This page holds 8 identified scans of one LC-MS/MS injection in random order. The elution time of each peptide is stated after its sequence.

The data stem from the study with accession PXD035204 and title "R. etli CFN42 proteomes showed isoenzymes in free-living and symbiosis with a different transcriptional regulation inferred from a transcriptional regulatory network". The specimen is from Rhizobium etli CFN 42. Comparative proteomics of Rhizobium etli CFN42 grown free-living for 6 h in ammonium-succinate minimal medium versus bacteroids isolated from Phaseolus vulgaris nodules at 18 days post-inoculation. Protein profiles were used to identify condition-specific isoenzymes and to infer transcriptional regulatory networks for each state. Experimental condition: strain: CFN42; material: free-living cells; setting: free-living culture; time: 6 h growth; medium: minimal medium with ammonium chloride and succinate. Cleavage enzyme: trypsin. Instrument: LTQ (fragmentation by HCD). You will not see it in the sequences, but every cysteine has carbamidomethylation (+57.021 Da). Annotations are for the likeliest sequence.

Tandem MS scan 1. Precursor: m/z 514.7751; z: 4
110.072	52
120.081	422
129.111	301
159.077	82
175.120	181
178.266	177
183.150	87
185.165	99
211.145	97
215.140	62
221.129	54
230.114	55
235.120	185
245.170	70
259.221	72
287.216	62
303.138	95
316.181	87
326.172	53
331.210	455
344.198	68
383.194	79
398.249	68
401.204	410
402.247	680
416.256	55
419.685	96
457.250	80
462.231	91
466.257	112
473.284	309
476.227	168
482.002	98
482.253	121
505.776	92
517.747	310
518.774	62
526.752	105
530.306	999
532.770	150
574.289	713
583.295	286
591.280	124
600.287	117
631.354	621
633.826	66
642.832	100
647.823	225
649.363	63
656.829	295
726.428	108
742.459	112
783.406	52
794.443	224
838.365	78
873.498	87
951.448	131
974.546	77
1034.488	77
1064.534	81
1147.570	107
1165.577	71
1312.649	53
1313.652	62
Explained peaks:
ion	m/z
y1	175.12
y3	331.21
y4	402.25
y5	473.28
y6	530.31
y7	631.35
y7++	316.18
b2	211.15
b4	383.19
b8	951.45
b8++	476.23
b9	1064.53
b9++	532.77
b10	1165.58
b10++	583.30
b11	1312.65
b11++	656.83
y8-H2O	726.43
y9-H2O	873.50
y10-H2O	974.55
b10-H2O	1147.57
b10-H2O++	574.29
b11-H2O++	647.82
b14-H2O++	783.41
a2	183.15
int TG	159.08
int IT	215.14
int TGA	230.11
H immonium	110.07
F immonium	120.08
b11 M+1	1313.65
Likeliest peptide: LPGDHHFFITFLTGAAGVR (0.99)
RT (min): 155.8

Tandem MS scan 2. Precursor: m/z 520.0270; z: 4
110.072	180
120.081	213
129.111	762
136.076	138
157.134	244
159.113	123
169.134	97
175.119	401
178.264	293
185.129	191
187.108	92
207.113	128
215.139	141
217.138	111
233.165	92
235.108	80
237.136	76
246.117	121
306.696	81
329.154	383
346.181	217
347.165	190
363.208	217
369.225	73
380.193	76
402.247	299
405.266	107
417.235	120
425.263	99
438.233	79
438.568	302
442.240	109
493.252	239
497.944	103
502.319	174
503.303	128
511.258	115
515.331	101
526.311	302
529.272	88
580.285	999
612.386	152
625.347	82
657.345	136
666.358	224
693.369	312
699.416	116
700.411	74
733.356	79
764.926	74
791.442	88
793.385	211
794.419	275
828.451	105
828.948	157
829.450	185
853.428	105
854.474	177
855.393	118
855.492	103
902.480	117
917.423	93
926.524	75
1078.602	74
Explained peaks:
ion	m/z
y1	175.12
y4	402.25
y5	515.33
y6	612.39
y6++	306.70
y7	699.42
y10	1078.60
y15++	828.95
y16++	902.48
b2	187.11
b13++	733.36
a2	159.11
int HLE	380.19
H immonium	110.07
F immonium	120.08
y15++ M+1	829.45
Likeliest peptide: VSSFEQAHLHLESPIGGLR (0.99)
RT (min): 112.8

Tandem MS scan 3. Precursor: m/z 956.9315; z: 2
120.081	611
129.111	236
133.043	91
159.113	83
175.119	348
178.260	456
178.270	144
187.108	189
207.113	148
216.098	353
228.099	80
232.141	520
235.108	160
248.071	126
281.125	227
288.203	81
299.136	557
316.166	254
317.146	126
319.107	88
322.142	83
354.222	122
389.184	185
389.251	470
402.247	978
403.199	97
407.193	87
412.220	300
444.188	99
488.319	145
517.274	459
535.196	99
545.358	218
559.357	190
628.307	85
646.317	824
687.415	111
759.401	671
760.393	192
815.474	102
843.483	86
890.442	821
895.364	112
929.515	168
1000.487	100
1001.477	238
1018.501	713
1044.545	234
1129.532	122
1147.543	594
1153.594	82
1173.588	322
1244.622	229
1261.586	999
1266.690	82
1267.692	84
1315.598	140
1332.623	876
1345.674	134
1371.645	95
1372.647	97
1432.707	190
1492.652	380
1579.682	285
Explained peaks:
ion	m/z
y1	175.12
y2	232.14
y4	402.25
y5	517.27
y6	646.32
y7	759.40
y8	890.44
y9	1018.50
y10	1147.54
y11	1261.59
y12	1332.62
y13	1492.65
y14	1579.68
b2	187.11
b8	895.36
y6-H2O	628.31
y9-H2O	1000.49
y9-NH3	1001.48
y10-H2O	1129.53
y12-NH3	1315.60
b3-H2O	316.17
b4-H2O	403.20
a2	159.11
int SF-CO	207.11
int SF	235.11
int SC	248.07
int SCA	319.11
int SFS	322.14
F immonium	120.08
C(cam) immonium	133.04
Likeliest peptide: VSFSCANEQMIEDGIGR (0.99)
RT (min): 127.3

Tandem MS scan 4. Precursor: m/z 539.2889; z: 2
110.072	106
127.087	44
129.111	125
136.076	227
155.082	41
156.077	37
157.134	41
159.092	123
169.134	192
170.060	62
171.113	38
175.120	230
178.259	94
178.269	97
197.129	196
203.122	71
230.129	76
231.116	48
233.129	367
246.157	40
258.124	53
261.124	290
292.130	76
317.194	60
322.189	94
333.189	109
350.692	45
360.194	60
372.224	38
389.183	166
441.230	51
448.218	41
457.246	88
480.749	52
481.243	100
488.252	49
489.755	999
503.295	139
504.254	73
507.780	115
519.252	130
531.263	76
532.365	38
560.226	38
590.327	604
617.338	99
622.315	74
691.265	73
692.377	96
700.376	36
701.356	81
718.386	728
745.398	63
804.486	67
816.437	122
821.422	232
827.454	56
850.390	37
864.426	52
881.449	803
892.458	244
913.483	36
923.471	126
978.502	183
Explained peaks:
ion	m/z
y1	175.12
y2	246.16
y3	317.19
y5	503.30
y6	590.33
y7	718.39
y8	881.45
y8++	441.23
y9	978.50
y9++	489.76
b2	197.13
b3	360.19
b4	488.25
y7-H2O	700.38
y7-NH3	701.36
y7-H2O++	350.69
y8-NH3	864.43
y9-H2O++	480.75
y9-NH3++	481.24
a2	169.13
int VA	171.11
int PY-CO	233.13
int PY	261.12
int YQ	292.13
int PYQ	389.18
Y immonium	136.08
Likeliest peptide: VPYQSSVAAR (0.99)
RT (min): 46.1

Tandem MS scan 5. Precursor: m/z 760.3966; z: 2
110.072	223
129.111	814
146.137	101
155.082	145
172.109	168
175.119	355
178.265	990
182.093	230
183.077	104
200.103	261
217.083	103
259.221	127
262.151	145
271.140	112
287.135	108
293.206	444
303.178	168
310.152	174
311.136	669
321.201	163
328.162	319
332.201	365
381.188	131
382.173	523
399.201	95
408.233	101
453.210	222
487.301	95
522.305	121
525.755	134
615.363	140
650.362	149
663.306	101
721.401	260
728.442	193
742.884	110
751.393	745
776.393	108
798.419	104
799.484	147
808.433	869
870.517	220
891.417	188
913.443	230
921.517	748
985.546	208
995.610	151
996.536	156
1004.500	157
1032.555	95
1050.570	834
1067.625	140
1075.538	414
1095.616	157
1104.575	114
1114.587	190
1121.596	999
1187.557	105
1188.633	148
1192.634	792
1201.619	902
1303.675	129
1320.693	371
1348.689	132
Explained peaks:
ion	m/z
y1	175.12
y2	262.15
y4	522.31
y5	650.36
y6	721.40
y7	808.43
y8	921.52
y9	1050.57
y10	1121.60
y11	1192.63
y12	1320.69
b2	200.10
b3	328.16
b4	399.20
y9-H2O	1032.56
y10-NH3	1104.58
y12-NH3	1303.68
b2-H2O	182.09
b2-NH3	183.08
b3-H2O	310.15
b3-NH3	311.14
b4-H2O	381.19
b4-NH3	382.17
b5-NH3	453.21
a2	172.11
parent-H2O++	751.39
int AQA	271.14
int SAQ	287.14
Likeliest peptide: QAQAAELSAQFLSR (0.99)
RT (min): 115.5

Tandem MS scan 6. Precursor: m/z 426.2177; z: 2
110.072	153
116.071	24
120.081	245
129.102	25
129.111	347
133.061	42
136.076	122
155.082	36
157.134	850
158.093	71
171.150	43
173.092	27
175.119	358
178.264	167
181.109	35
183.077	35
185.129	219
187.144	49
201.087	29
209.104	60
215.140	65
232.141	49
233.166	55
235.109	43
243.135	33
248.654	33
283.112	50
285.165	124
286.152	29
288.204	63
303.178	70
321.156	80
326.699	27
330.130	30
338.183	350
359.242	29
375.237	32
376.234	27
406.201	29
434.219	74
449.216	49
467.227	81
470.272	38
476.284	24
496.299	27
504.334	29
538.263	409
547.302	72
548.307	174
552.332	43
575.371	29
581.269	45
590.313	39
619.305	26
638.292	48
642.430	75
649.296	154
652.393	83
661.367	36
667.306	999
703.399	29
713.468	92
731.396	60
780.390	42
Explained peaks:
ion	m/z
y1	175.12
y2	338.18
y3	467.23
y4	538.26
y5	667.31
y6	780.39
b2	185.13
y1-NH3	158.09
y2-NH3	321.16
y3-H2O	449.22
y5-H2O	649.30
a2	157.13
int EA-CO	173.09
int EA-H2O	183.08
int EA	201.09
int LE-CO	215.14
int LE	243.14
int EAE	330.13
Y immonium	136.08
Likeliest peptide: ALEAEYR (0.99)
RT (min): 42.4

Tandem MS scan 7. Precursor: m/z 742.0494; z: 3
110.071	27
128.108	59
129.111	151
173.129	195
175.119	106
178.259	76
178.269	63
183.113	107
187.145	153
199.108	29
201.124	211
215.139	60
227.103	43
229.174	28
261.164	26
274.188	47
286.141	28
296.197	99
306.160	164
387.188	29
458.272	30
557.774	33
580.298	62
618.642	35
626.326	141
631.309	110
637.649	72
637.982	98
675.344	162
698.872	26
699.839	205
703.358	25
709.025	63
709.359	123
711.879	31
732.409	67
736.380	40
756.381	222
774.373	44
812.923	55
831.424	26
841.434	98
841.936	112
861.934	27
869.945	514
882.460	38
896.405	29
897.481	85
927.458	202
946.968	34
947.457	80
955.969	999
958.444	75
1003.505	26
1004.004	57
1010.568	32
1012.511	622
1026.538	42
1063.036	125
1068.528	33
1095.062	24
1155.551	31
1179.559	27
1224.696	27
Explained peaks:
ion	m/z
y1	175.12
y2	306.16
y9	958.44
y10++	557.77
y11++	631.31
y12++	699.84
y13++	756.38
y14++	812.92
y15++	841.43
y16++	869.95
y17++	927.46
y18++	955.97
y18+++	637.65
y19++	1012.51
y19+++	675.34
y20++	1063.04
y20+++	709.03
b2	201.12
y18-H2O++	946.97
y18-NH3++	947.46
y19-H2O++	1003.51
y19-NH3++	1004.00
b2-H2O	183.11
b3-H2O	296.20
a2	173.13
parent-NH3+++	736.38
int TL-CO	187.15
int PE-CO	199.11
int TL	215.14
int PE	227.10
int LGD	286.14
int TLGD	387.19
H immonium	110.07
y18+++ M+1	637.98
y20+++ M+1	709.36
y15++ M+1	841.94
Likeliest peptide: VTLGDGGIIHFRPSGNAPEMR (0.99)
RT (min): 109.0

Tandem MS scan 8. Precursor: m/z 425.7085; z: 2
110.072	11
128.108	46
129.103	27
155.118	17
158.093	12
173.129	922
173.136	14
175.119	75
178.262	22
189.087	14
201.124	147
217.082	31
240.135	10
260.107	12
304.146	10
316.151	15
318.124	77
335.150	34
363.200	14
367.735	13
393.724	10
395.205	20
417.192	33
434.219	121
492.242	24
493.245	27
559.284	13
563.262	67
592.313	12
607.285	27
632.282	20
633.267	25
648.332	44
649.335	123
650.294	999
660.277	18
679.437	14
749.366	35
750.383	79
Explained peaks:
ion	m/z
y1	175.12
y2	335.15
y3	434.22
y4	563.26
y5	650.29
y6	749.37
b2	201.12
y1-NH3	158.09
y2-NH3	318.12
y5-H2O	632.28
y5-NH3	633.27
a2	173.13
int SE-CO	189.09
int SE	217.08
int VC	260.11
int VSE	316.15
Likeliest peptide: TVSEVCR (0.99)
RT (min): 29.2